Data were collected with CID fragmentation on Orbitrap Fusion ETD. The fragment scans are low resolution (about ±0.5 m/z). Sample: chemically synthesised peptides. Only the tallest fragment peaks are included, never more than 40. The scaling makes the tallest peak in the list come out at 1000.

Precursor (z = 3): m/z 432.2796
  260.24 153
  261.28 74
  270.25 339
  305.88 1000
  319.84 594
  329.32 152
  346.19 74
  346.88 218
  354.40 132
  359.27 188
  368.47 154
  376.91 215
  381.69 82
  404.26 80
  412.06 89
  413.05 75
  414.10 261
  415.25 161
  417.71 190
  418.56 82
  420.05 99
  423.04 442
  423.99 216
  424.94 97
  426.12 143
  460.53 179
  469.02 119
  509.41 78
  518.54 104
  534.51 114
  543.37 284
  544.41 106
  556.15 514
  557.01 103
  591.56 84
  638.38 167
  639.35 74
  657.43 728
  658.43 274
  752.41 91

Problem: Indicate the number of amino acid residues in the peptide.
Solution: 12 residues long.

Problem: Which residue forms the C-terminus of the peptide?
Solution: It is lysine (K).

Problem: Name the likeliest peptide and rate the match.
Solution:
- ALRTPVNLAVLK, 99%

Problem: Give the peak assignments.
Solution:
  657.43 y6
  319.84 b6²⁺
  556.15 y10²⁺
  270.25 b5²⁺
  543.37 y5
  658.43 y6 13C
  376.91 b7²⁺
  359.27 y3
  638.38 b6
  260.24 y2
  329.32 y6²⁺
  469.02 b9²⁺ or y9-H2O²⁺
  544.41 y5 13C
  518.54 b10²⁺
  752.41 b7
  509.41 b10-H2O²⁺
  639.35 b6 13C

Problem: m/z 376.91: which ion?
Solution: m/z 376.91, ion b7²⁺, the first 7 residues (ALRTPVN), charge 2+.

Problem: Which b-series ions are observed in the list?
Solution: b5, b6, b7 and b10.